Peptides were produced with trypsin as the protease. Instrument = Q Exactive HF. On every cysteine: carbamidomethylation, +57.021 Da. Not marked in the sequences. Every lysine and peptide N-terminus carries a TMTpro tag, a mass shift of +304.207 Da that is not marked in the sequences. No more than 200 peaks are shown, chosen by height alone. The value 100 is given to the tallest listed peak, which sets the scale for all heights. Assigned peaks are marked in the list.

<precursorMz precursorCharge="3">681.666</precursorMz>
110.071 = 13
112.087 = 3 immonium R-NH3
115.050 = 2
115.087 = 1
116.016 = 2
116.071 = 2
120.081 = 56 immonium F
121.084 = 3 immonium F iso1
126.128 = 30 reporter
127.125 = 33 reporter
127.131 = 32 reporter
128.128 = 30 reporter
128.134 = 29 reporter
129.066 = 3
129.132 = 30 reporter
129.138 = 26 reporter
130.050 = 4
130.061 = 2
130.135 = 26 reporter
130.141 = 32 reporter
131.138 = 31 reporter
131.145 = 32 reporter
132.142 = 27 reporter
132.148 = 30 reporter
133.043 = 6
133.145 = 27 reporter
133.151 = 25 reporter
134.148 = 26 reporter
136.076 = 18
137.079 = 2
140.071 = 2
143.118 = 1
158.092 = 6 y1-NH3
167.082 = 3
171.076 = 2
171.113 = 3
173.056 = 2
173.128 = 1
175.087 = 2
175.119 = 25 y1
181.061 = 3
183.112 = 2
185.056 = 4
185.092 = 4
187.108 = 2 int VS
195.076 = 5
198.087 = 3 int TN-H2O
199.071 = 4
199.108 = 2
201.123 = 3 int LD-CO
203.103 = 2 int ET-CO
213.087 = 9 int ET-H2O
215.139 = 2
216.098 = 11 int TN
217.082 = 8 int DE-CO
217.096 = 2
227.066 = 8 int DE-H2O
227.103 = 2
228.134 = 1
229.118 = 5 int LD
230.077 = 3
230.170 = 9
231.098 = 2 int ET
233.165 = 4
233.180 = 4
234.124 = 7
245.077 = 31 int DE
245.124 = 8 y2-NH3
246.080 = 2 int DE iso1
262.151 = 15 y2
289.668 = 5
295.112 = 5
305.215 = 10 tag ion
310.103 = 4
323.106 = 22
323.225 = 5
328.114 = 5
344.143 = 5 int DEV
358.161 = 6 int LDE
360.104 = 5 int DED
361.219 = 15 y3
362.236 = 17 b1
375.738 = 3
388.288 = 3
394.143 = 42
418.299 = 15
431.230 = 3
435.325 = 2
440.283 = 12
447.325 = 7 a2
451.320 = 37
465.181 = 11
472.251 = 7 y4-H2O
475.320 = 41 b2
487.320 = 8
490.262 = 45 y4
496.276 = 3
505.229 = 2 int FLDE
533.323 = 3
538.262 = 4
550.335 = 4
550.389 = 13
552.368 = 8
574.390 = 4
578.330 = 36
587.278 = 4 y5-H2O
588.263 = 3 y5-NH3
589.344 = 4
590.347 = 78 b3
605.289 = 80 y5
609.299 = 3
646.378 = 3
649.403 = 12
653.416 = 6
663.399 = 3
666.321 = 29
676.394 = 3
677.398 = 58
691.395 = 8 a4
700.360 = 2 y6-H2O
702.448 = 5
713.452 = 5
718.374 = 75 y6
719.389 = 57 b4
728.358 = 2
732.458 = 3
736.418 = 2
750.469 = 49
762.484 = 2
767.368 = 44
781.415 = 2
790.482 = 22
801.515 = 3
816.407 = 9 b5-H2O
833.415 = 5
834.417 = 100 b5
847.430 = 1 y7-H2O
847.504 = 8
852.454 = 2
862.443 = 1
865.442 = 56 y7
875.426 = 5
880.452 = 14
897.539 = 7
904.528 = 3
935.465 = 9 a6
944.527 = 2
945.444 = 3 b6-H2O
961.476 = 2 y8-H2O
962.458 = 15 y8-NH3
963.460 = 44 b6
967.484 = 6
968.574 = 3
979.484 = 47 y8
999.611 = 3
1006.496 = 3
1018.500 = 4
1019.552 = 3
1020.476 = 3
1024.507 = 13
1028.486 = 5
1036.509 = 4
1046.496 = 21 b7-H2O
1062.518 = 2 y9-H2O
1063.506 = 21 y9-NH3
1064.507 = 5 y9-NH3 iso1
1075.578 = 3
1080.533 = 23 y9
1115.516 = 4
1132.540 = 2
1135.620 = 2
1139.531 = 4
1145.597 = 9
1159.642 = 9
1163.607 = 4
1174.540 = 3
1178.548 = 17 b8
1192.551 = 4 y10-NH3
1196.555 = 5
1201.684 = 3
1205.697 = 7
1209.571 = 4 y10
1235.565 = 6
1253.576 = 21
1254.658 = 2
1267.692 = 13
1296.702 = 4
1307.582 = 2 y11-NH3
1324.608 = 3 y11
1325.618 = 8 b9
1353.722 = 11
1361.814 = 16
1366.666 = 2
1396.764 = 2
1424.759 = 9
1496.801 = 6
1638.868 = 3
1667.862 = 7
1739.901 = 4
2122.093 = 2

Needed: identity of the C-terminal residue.
It is arginine (R).

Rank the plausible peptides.
GLDEDETNFLDEVSR (99%)